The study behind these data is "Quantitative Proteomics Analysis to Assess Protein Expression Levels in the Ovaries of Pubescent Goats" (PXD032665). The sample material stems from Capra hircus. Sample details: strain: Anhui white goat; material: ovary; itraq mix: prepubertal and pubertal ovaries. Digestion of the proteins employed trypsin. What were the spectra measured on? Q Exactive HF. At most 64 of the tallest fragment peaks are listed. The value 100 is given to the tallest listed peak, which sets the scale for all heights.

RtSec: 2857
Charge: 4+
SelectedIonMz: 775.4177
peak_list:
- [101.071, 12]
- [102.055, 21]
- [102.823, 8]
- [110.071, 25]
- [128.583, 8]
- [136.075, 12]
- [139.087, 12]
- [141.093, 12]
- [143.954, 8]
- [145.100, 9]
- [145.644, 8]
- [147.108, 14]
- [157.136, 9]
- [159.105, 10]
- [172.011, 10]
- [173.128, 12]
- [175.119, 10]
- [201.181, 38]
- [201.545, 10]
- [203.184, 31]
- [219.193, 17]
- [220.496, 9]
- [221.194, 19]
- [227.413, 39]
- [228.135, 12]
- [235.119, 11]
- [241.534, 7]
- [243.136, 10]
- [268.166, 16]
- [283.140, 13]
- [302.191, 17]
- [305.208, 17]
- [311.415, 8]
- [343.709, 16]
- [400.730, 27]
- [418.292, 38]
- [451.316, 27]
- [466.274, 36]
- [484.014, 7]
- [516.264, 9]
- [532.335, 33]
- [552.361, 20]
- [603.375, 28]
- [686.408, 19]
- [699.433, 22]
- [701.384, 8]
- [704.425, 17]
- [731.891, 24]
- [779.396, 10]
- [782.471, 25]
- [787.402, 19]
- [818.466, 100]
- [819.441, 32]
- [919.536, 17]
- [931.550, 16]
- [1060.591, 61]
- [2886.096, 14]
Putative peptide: (+304.21)-LNATNIELATVQPGQNFHM(+15.99)FTK(+304.21) - 90%
Modifications: an iTRAQ 8-plex tag on the N-terminus, oxidation on M19 and an iTRAQ 8-plex tag on K22; Chemical formula: C124[13C]14H220N36[15N]2O40S; Theoretical neutral mass: 3097.6480 Da; Error: -2.0 ppm; Share of listed intensity explained: 43%; Protein's organism: Capra hircus; Observed mass: 3097.642 Da; Order taken from the database: L8-M19
Marked peaks: 818.466 is b5 | 1060.591 is b7 | 418.292 is b1 | 532.335 is b2 | 603.375 is b3 | 451.316 is y1 | 110.071 is immonium H | 782.471 is y4-64 | 699.433 is y3 | 102.055 is immonium E | 552.361 is y2 | 686.408 is b4-18 | 704.425 is b4 | 931.550 is b6 | 283.140 is int. QPG | 101.071 is immonium Q